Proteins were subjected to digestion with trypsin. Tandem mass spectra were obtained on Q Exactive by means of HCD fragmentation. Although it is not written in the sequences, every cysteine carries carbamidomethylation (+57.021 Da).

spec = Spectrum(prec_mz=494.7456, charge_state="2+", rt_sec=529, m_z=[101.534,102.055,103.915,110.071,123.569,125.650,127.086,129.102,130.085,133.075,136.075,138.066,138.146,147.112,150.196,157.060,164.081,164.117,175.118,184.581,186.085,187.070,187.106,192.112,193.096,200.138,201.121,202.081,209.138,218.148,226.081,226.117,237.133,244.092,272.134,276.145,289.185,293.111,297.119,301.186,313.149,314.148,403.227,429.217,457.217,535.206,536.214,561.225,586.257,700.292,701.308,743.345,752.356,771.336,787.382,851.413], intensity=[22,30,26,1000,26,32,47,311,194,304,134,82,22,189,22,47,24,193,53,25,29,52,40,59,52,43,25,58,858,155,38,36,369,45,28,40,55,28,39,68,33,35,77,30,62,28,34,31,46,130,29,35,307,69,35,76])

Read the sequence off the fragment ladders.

Neutral precursor mass: 987.477 Da, from m/z 494.7456 at charge 2+.

Reading the y ions from the C-terminus, with water plus a proton (19.018) as the start:
y1 147.112: +128.094 = K
y2 218.148: +71.036 = A
y3 289.185: +71.037 = A
y4 403.227: +114.042 = N
y? 752.356: +349.129 = a gap (could be W + Y, in either order)
y? 851.413: +99.057 = V
From the final y ion to the full peptide (MH+): 137.07 = H

With a proton (1.007) as the starting point, the b ladder from the N-terminus reads:
b2 237.133: +236.126 = a gap (could be H + V, in either order)
b4 457.217: +220.084 = a gap (could be G + Y, in either order)
b5 586.257: +129.040 = E
b7 771.336: +185.079 = a gap (could be A + N, or G + Q, in either order)
Gap between the last b ion and the whole peptide (MH+, less water): 199.14 = a gap (could be A + K, in either order)

Reading, N- to C-terminus: HV[220.084]ENAAK (unresolved stretches are given as masses).

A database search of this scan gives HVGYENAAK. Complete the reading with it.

220.084 Da is GY, whose residues add up to 220.085.
The peptide's calculated mass is 987.477 Da.

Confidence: 0.99
Matched peaks:
| m/z | ion |
|---|---|
| 110.07 | immonium H |
| 209.14 | a2 |
| 237.13 | b2 |
| 129.10 | y1-H2O |
| 752.36 | y7 |
| 130.09 | y1-NH3 |
| 147.11 | y1 |
| 218.15 | y2 |
| 136.08 | immonium Y |
| 403.23 | y4 |
| 851.41 | y8 |
| 771.34 | b7 |
| 457.22 | b4 |
| 289.19 | y3 |
| 586.26 | b5 |
| 244.09 | int(EN) |
| 200.14 | y2-H2O |
| 276.15 | b3-H2O |
| 226.08 | int(EN-H2O) |
| 743.35 | a7 |
| 102.06 | immonium E |
| 186.09 | int(NA) |
| 293.11 | int(YE) |
| 201.12 | y2-NH3 |